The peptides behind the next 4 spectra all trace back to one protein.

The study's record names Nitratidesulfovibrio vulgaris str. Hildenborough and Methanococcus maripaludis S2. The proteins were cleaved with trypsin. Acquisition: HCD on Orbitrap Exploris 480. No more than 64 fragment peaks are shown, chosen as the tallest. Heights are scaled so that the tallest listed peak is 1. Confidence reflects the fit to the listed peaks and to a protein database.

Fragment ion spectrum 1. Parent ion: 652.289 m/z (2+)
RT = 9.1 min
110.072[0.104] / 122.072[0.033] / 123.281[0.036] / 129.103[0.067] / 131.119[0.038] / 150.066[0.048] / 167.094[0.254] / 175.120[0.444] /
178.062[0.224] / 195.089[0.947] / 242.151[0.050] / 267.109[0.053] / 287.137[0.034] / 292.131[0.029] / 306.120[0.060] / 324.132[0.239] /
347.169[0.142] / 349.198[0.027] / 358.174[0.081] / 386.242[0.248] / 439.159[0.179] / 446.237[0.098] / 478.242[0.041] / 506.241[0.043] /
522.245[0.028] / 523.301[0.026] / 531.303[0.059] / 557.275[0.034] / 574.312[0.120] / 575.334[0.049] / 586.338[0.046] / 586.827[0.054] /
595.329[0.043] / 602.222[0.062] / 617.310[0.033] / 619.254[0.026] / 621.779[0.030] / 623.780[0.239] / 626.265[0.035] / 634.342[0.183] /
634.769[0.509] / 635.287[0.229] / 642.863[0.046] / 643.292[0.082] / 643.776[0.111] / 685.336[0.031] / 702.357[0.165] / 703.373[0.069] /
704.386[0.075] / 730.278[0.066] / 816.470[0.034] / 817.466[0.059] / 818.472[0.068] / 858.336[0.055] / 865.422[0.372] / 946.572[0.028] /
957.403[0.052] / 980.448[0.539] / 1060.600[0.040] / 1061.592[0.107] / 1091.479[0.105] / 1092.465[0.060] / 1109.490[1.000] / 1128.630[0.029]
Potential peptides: {"GHEDYQQVGDR": "99%"}
Labelled peaks: 175.120 y1 | 347.169 y3 | 446.237 y4 | 702.357 y6 | 865.422 y7 | 980.448 y8 | 1109.490 y9 | 623.780 y10++ | 195.089 b2 | 324.132 b3 | 439.159 b4 | 602.222 b5 | 730.278 b6 | 858.336 b7 | 957.403 b8 | 557.275 y5-NH3 | 685.336 y6-NH3 | 1091.479 y9-H2O | 1092.465 y9-NH3 | 306.120 b3-H2O | 167.094 a2 | 643.776 prec-NH3++ | 267.109 internal-HE | 292.131 internal-YQ | 110.072 imm(H)

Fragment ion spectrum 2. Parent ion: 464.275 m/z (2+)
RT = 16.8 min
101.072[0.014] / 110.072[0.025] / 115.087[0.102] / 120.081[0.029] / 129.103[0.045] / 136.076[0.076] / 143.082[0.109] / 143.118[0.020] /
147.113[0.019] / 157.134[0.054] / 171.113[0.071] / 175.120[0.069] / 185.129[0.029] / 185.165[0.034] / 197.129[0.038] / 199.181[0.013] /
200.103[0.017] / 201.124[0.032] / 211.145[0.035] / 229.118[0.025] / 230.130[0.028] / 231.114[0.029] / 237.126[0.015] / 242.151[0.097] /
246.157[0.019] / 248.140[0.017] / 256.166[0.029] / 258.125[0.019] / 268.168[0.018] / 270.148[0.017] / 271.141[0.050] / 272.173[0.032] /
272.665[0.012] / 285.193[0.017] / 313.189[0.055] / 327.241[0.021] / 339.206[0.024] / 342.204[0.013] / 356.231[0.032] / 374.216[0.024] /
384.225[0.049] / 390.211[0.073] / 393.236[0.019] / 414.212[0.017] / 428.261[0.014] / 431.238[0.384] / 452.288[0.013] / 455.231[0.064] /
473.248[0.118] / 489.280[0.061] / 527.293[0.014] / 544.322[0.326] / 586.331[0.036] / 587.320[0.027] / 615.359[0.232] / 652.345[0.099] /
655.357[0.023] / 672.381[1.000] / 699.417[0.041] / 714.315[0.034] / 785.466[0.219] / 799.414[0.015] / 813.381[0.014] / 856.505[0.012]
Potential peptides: {"AALGALGQAR": "99%"}
Labelled peaks: 175.120 y1 | 246.157 y2 | 374.216 y3 | 431.238 y4 | 544.322 y5 | 272.665 y5++ | 615.359 y6 | 672.381 y7 | 785.466 y8 | 393.236 y8++ | 856.505 y9 | 143.082 b2 | 256.166 b3 | 313.189 b4 | 384.225 b5 | 414.212 y4-NH3 | 527.293 y5-NH3 | 655.357 y7-NH3 | 115.087 a2 | 285.193 a4 | 356.231 a5 | 143.118 internal-LG-CO | 157.134 internal-AL-CO | 171.113 internal-LG | 185.129 internal-AL | 200.103 internal-QA | 242.151 internal-ALG | 101.072 imm(Q)
Probably mixed in: EVILPSGGR, 2+, precursor 464.27. Ions: 229.118 b2 | 342.204 b3 | 473.248 y5 | 586.331 y6 | 699.417 y7

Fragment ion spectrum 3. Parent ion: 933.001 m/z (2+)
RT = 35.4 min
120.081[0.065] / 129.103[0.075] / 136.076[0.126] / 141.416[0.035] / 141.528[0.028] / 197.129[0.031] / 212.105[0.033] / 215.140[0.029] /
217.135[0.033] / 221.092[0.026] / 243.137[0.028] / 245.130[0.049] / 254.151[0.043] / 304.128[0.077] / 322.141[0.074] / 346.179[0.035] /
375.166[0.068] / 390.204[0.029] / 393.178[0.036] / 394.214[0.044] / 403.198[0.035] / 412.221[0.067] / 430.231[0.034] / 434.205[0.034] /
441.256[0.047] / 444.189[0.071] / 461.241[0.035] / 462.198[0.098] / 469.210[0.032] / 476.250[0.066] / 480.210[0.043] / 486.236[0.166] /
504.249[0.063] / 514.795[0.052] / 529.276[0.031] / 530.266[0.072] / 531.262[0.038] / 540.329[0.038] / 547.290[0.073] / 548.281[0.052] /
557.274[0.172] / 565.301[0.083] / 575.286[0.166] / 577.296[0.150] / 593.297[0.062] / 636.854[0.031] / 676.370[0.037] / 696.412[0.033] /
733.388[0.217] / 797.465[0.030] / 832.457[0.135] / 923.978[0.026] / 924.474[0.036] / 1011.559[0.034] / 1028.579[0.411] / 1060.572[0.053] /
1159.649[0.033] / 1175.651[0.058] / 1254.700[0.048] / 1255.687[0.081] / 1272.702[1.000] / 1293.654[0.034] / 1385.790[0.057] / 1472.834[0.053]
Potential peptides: {"YGTASLPFPVVGVTGTNGK": "99%"}
Labelled peaks: 476.250 y5 | 577.296 y6 | 676.370 y7 | 733.388 y8 | 832.457 y9 | 1028.579 y11 | 514.795 y11++ | 1175.651 y12 | 1272.702 y13 | 636.854 y13++ | 1385.790 y14 | 1472.834 y15 | 221.092 b2 | 322.141 b3 | 393.178 b4 | 480.210 b5 | 593.297 b6 | 129.103 y1-H2O | 1011.559 y11-NH3 | 1254.700 y13-H2O | 1255.687 y13-NH3 | 304.128 b3-H2O | 375.166 b4-H2O | 462.198 b5-H2O | 575.286 b6-H2O | 565.301 a6 | 924.474 prec-NH3++ | 197.129 internal-PV | 217.135 internal-PF-CO | 245.130 internal-PF | 120.081 imm(F) | 136.076 imm(Y)

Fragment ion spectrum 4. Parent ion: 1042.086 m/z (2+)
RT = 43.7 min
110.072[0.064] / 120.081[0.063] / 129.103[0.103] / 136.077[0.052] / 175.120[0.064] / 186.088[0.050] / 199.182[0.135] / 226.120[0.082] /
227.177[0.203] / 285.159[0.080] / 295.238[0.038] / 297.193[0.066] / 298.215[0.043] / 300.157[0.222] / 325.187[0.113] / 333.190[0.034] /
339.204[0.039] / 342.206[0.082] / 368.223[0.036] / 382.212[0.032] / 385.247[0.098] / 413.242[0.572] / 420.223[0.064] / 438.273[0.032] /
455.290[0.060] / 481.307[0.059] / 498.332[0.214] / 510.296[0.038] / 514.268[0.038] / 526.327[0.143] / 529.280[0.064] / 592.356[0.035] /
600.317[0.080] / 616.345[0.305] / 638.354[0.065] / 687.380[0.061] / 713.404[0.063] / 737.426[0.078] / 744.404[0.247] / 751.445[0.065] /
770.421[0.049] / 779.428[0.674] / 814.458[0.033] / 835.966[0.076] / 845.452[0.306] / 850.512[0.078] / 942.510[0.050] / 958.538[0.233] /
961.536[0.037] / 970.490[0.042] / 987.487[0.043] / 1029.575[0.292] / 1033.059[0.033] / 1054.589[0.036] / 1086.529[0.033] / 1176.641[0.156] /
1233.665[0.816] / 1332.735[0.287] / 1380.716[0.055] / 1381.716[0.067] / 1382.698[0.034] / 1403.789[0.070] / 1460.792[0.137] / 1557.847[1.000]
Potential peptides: {"LLADLPGAVGFALTGAPVSGTR": "99%"}
Labelled peaks: 175.120 y1 | 333.190 y3 | 420.223 y4 | 616.345 y6 | 687.380 y7 | 744.404 y8 | 845.452 y9 | 958.538 y10 | 1029.575 y11 | 1176.641 y12 | 1233.665 y13 | 1332.735 y14 | 1460.792 y16 | 1557.847 y17 | 779.428 y17++ | 835.966 y18++ | 227.177 b2 | 298.215 b3 | 413.242 b4 | 526.327 b5 | 751.445 b8 | 850.512 b9 | 770.421 y17-H2O++ | 199.182 a2 | 385.247 a4 | 498.332 a5 | 226.120 internal-PGA | 285.159 internal-GAVG | 300.157 internal-LAD | 325.187 internal-PGAV | 339.204 internal-LPGA | 382.212 internal-PGAVG | 529.280 internal-PGAVGF | 120.081 imm(F)

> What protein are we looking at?
UDP-N-acetylmuramoyl-L-alanyl-D-glutamate--2,6-diaminopimelate ligase (murE, Q728U3, Nitratidesulfovibrio vulgaris).

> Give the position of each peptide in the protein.
AALGALGQAR (85-94), YGTASLPFPVVGVTGTNGK (95-113), LLADLPGAVGFALTGAPVSGTR (244-265), GHEDYQQVGDR (459-469).

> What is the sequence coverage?
The peptides cover 62 of the 486 residues, i.e. 13%.